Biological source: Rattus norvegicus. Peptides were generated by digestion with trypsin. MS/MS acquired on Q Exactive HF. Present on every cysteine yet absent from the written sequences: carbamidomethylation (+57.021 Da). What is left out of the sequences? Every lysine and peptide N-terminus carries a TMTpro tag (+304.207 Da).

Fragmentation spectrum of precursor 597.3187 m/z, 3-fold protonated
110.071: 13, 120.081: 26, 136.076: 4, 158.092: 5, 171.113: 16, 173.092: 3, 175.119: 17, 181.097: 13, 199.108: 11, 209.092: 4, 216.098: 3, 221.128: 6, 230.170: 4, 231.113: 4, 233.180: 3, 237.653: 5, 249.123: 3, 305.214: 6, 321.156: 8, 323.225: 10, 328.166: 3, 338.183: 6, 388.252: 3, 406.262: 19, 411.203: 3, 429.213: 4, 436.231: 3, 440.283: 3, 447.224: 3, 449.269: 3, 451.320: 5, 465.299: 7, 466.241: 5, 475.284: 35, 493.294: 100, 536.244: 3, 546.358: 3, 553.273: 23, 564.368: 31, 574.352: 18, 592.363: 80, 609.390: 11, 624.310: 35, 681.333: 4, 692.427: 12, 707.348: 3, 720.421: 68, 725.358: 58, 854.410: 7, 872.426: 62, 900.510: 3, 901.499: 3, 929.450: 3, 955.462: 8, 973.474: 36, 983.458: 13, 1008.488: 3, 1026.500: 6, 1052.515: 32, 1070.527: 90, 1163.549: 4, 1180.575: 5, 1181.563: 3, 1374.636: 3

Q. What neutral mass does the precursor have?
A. The m/z less the proton mass (1.00728), all multiplied by 3, is 1788.934 Da.

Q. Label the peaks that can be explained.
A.
m/z 120.081: imm. F
m/z 136.076: imm. Y
m/z 158.092: y1-NH3
m/z 171.113: internal-PT-CO
m/z 173.092: internal-TA
m/z 175.119: y1
m/z 181.097: internal-PT-H2O
m/z 199.108: internal-PT
m/z 216.098: internal-SQ
m/z 221.128: internal-TF-CO
m/z 231.113: internal-TF-H2O
m/z 249.123: internal-TF
m/z 305.214: intact tag
m/z 321.156: y2-NH3
m/z 338.183: y2
m/z 406.262: b1
m/z 447.224: internal-PTFT
m/z 465.299: a2
m/z 466.241: y3
m/z 475.284: b2-H2O
m/z 493.294: b2
m/z 536.244: y4-NH3
m/z 553.273: y4
m/z 564.368: a3
m/z 574.352: b3-H2O
m/z 592.363: b3
m/z 624.310: y5
m/z 692.427: a4
m/z 707.348: y6-H2O
m/z 720.421: b4
m/z 725.358: y6
m/z 854.410: y7-H2O
m/z 872.426: y7
m/z 900.510: b6-H2O
m/z 901.499: b6-NH3
m/z 955.462: y8-H2O
m/z 973.474: y8
m/z 1052.515: y9-H2O
m/z 1070.527: y9
m/z 1180.575: y10-H2O
m/z 1181.563: y10-NH3

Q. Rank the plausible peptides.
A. TSVQPTFTASQYR
Conf.: 0.99

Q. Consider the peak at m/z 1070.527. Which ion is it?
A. The ion observed at m/z 1070.527 is y9. It represents the last 9 residues (PTFTASQYR), charge 1+.

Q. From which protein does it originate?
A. E3 ubiquitin-protein ligase UBR4 (Ubr4, Q2TL32), residues 3856 to 3868.

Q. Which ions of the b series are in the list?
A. b1, b2, b3 and b4.

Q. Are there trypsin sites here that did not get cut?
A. No missed sites.